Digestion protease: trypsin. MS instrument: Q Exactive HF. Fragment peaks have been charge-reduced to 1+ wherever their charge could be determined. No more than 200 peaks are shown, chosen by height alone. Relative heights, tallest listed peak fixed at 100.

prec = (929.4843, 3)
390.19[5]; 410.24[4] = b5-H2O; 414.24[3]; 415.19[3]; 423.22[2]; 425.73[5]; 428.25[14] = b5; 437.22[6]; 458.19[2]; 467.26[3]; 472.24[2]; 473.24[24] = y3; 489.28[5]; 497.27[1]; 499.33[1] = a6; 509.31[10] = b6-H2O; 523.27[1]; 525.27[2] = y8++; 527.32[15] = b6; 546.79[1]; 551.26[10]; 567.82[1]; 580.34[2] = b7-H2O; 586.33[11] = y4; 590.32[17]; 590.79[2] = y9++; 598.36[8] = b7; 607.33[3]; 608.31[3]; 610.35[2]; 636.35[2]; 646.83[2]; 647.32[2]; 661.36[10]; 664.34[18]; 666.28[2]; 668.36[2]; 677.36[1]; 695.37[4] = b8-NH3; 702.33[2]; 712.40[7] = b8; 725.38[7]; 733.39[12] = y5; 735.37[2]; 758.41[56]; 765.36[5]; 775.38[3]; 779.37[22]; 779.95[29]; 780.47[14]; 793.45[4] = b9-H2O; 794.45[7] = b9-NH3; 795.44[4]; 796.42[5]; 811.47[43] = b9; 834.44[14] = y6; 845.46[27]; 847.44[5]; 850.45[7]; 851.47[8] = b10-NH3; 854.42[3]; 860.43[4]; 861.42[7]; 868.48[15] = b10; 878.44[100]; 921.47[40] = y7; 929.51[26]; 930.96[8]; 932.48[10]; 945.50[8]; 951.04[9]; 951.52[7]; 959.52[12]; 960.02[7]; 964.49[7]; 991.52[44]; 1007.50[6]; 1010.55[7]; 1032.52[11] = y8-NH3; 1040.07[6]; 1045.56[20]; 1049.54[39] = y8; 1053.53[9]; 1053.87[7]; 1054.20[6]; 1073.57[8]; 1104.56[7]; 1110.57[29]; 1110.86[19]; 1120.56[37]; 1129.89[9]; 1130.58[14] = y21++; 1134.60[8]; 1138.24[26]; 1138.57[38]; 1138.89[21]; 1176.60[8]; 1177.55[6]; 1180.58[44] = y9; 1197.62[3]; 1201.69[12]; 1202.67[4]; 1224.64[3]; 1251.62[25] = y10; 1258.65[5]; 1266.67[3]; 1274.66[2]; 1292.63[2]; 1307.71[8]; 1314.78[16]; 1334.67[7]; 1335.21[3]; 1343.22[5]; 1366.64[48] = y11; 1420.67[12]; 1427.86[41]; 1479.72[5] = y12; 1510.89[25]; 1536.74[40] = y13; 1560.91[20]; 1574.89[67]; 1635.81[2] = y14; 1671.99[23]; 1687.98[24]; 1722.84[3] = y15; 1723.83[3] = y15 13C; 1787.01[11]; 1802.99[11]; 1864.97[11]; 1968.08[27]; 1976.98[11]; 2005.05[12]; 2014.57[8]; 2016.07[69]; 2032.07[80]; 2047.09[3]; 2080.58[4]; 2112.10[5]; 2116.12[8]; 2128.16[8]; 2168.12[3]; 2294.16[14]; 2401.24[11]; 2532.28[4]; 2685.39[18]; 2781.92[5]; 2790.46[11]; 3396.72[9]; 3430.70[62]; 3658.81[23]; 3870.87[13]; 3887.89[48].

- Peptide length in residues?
  27 amino acid residues.

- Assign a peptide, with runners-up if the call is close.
  ALTAAVANVGPVSVGIDAMQSTFLYYK (confidence 0.99)

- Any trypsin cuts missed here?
  There are none.

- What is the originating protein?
  Cathepsin K (ctsk, Q568D6), residues 237 to 263.